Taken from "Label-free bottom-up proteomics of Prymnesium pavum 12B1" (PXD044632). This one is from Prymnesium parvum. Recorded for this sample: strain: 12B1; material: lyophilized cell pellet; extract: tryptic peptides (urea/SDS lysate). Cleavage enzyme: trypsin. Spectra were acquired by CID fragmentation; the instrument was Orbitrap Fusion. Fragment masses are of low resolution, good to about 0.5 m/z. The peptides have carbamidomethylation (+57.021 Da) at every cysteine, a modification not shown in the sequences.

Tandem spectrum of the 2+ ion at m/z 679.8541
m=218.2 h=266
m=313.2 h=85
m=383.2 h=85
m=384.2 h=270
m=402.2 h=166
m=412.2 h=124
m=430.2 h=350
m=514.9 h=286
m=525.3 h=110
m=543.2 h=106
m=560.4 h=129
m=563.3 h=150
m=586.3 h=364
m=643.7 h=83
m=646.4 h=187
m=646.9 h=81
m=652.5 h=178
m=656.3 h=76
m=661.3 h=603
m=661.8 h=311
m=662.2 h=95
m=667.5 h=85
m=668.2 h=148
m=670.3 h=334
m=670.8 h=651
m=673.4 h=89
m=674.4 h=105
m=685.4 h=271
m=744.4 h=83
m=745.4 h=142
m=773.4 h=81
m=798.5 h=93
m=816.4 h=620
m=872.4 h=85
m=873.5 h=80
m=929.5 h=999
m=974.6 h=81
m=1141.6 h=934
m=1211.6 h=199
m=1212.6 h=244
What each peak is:
218.2: y2 +AK
586.3: y5 +RPD
685.4: y6 +V
816.4: y7 +M
929.5: y8 +L
514.9: y9^2 +V
543.2: b6
674.4: b7 +M
773.4: b8 +V
1141.6: b11 +RPD
1212.6: b12 +A
667.5: y6-H2O
798.5: y7-H2O
313.2: b4-H2O
525.3: b6-H2O
656.3: b7-H2O
402.2: a5
745.4: a8
412.2: b5-H2O or y4-H2O
430.2: b5 or y4
670.8: prec-H2O^2
Sequence: GGTDVLMVRPDAK
ID confidence: 99%
Runners-up: none
Intensity explained: 65%
Cleavages seen: 7 of 12
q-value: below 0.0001
Taxon: Prymnesium parvum
Precursor neutral mass: 1357.694 Da
Residues whose order the peaks leave open: G1-D4, R9-D11